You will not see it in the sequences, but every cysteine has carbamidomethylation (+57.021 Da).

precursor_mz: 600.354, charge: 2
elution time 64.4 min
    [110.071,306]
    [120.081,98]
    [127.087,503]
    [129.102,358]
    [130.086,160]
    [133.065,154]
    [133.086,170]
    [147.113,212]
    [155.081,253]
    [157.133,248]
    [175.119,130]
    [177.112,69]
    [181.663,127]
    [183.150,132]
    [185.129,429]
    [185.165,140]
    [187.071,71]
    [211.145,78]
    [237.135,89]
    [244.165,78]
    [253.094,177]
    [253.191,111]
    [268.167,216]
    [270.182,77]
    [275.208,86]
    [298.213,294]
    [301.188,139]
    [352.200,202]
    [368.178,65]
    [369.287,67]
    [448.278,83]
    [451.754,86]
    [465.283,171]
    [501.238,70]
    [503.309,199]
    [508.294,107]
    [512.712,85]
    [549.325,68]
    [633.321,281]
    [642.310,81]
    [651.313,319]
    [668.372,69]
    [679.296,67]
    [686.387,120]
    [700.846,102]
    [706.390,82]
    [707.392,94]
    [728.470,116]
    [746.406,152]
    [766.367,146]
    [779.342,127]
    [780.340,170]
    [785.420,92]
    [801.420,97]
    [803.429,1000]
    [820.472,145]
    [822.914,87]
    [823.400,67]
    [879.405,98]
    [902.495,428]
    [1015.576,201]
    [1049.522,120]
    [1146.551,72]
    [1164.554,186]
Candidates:
1. LALVGLGGDEKK: very strong, 99%
Mods: none
Molecular formula: C53H94N14O17
Intensity explained: 40%
Cleavages seen: 7 of 11
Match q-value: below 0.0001
Source protein: Probable ribonucleotide transport ATP-binding protein mkl (mkl, P9WQL5)
Observed mass: 1198.693 Da
Order taken from the database: L1-A2, G7-E10
Matched peaks: 803.429: y8, 185.129: b2, 902.495: y9, 129.102: y1-18, 298.213: b3, 633.321: y6, 157.133: a2, 147.113: y1, 1015.576: y10, 130.086: y1-17, 746.406: y7, 508.294: y10^2, 785.420: y8-18, 275.208: y2, 451.754: y9^2, 270.182: internal LVG
Probably mixed in: GPLMVHDTFDHTSTLK/3 at m/z 600.30, with 155.081: b2, 268.167: b3, 448.278: y4, 549.325: y5, 686.387: y6, 1049.522: y9, 1164.554: y10

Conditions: The biological source of the sample is Mycobacterium tuberculosis H37Rv. Proteins were subjected to digestion with trypsin. MS used: Orbitrap Eclipse.